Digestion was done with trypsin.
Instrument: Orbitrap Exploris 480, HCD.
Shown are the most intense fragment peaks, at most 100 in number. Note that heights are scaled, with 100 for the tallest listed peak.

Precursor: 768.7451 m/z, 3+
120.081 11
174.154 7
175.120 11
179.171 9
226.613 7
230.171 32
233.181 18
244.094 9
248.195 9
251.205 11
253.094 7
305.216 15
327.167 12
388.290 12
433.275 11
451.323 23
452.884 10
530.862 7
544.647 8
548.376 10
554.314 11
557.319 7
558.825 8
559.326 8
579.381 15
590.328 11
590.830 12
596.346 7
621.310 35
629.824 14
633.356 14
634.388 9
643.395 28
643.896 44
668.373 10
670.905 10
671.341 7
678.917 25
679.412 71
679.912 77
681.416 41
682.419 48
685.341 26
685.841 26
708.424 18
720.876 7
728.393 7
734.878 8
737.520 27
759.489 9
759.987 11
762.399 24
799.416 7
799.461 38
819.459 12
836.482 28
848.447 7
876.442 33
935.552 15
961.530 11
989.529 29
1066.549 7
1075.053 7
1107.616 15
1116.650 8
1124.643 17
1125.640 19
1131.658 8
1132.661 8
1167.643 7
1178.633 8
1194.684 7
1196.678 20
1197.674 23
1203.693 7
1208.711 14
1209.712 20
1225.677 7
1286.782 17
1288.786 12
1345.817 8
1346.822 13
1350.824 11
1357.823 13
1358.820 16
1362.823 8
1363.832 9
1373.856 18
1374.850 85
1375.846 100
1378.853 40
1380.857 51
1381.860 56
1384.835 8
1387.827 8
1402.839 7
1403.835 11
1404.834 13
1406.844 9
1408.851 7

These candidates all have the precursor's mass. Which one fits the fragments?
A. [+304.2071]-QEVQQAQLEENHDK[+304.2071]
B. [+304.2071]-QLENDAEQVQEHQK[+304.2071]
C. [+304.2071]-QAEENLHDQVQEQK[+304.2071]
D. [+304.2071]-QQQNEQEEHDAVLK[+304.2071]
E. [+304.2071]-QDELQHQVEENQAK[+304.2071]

[+304.2071]-QAEENLHDQVQEQK[+304.2071] (C). Counting the matched b and y ions gives 2 for A, 3 for B, 14 for C, 2 for D and 2 for E.

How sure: 99%
Matched peaks: 305.22 is cleaved tag, 433.28 is b1+, 451.32 is y1+, 579.38 is y2+, 621.31 is b8++, 633.36 is b3+, 685.34 is b9++, 685.84 is b9++ iso1, 708.42 is y3+, 734.88 is b10++, 762.40 is b4+, 819.46 is y4-NH3+, 836.48 is y4+, 848.45 is a5+, 876.44 is b5+, 935.55 is y5+, 961.53 is a6+, 989.53 is b6+, 1178.63 is y7+